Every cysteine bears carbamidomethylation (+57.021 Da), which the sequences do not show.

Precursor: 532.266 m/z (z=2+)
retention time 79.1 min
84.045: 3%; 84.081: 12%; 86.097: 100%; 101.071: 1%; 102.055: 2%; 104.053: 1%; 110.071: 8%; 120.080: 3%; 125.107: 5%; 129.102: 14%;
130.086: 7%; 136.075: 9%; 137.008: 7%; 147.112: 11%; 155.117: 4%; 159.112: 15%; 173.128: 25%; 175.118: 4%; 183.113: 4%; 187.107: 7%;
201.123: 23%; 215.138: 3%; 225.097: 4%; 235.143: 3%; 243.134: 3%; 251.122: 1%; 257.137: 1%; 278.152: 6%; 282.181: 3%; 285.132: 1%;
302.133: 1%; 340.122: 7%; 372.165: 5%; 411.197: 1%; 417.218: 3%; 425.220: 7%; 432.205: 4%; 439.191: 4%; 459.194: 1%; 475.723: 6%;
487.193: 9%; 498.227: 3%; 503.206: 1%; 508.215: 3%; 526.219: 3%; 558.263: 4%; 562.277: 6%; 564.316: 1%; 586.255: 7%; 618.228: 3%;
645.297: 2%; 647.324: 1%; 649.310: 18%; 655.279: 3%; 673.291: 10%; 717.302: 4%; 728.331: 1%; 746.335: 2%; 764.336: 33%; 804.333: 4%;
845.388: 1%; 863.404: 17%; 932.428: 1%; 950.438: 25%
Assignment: LSVDSHFMK (0.99)
Mods: none
Formula: C47H74N12O14S
Intensity explained: 80%
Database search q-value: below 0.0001
Observed mass: 1062.517 Da
Assignments:
84.045: 3% = ?; 84.081: 12% = K-NH3 immonium; 86.097: 100% = L/I immonium; 101.071: 1% = ?; 102.055: 2% = ?; 104.053: 1% = M immonium; 110.071: 8% = H immonium; 120.080: 3% = F immonium; 125.107: 5% = ?; 129.102: 14% = y1-H2O;
130.086: 7% = y1-NH3; 136.075: 9% = ?; 137.008: 7% = ?; 147.112: 11% = y1; 155.117: 4% = ?; 159.112: 15% = int. SV-CO; 173.128: 25% = a2; 175.118: 4% = ?; 183.113: 4% = b2-H2O; 187.107: 7% = int. SV;
201.123: 23% = b2; 215.138: 3% = ?; 225.097: 4% = int. SH; 235.143: 3% = ?; 243.134: 3% = ?; 251.122: 1% = ?; 257.137: 1% = int. HF-CO; 278.152: 6% = y2; 282.181: 3% = b3-H2O; 285.132: 1% = int. HF;
302.133: 1% = int. SVD; 340.122: 7% = int. DSH; 372.165: 5% = int. SHF; 411.197: 1% = ?; 417.218: 3% = ?; 425.220: 7% = y3; 432.205: 4% = y7(2+); 439.191: 4% = int. VDSH; 459.194: 1% = ?; 475.723: 6% = y8(2+);
487.193: 9% = int. DSHF; 498.227: 3% = ?; 503.206: 1% = int. SHFM; 508.215: 3% = ?; 526.219: 3% = ?; 558.263: 4% = ?; 562.277: 6% = y4; 564.316: 1% = ?; 586.255: 7% = ?; 618.228: 3% = ?;
645.297: 2% = ?; 647.324: 1% = ?; 649.310: 18% = y5; 655.279: 3% = ?; 673.291: 10% = ?; 717.302: 4% = ?; 728.331: 1% = ?; 746.335: 2% = ?; 764.336: 33% = y6; 804.333: 4% = ?;
845.388: 1% = y7-H2O; 863.404: 17% = y7; 932.428: 1% = y8-H2O; 950.438: 25% = y8

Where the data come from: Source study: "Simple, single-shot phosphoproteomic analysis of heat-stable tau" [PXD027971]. Species listed for the study: Macaca mulatta and Rattus norvegicus. Conditions of this sample: material: dorsolateral prefrontal cortex; time: 25.3 years of age; age group: aged; extract: heat-stable fraction, total lysate (unenriched). enzyme=trypsin. Mass spectrometer: Q Exactive.